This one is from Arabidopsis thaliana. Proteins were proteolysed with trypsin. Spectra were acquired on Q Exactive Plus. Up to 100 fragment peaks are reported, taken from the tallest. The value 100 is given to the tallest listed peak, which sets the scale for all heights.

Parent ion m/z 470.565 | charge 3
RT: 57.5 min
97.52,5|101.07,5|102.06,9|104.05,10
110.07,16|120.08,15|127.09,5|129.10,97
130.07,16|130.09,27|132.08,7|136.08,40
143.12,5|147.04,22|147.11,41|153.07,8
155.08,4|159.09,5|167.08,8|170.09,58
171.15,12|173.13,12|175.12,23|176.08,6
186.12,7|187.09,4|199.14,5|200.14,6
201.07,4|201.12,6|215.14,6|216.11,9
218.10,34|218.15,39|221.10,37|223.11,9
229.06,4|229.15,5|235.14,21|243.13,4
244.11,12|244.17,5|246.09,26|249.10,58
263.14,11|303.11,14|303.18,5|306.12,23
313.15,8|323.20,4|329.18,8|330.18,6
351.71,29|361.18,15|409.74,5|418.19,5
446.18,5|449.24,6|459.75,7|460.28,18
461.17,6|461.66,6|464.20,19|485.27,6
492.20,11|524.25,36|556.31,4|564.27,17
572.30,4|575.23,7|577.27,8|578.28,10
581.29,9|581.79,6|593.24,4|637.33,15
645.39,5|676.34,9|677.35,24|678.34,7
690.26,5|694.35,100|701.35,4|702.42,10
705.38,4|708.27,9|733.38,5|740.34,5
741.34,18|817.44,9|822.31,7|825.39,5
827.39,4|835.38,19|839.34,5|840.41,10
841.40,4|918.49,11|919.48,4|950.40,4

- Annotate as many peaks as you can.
  129.10 = y1-H2O, 249.10 = b2, 147.11 = y1, 218.15 = y2, 221.10 = a2, 351.71 = y7 2+, 130.09 = y1-NH3, 306.12 = b3, 464.20 = a4, 460.28 = y4, 110.07 = Imm-H, 492.20 = b4, 918.49 = y9, 702.42 = y7, 102.06 = Imm-E, 817.44 = y8, 708.27 = b6, 581.29 = y11 2+, 329.18 = y3-H2O, 822.31 = b8, 459.75 = y9 2+, 575.23 = b5-H2O, 201.12 = y2-NH3, 200.14 = y2-H2O, 645.39 = y6, 101.07 = Imm-Q, 690.26 = b6-H2O, 159.09 = Imm-W, 572.30 = y11-H2O 2+, 593.24 = b5, 323.20 = y6 2+, 950.40 = b9

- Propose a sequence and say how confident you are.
  * [Gln->pyro-Glu]-QHGWTDGGKIEAK, probability 99%

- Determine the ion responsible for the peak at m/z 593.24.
  m/z 593.24: b5, the first 5 residues (QHGWT), charge 1+.

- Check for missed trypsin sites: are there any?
  1, namely after K9.

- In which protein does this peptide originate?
  Probable ADP-ribosylation factor GTPase-activating protein AGD8 (AGD8, Q8H100), residues 95 to 107; the same sequence is also encoded elsewhere (other genes: 1).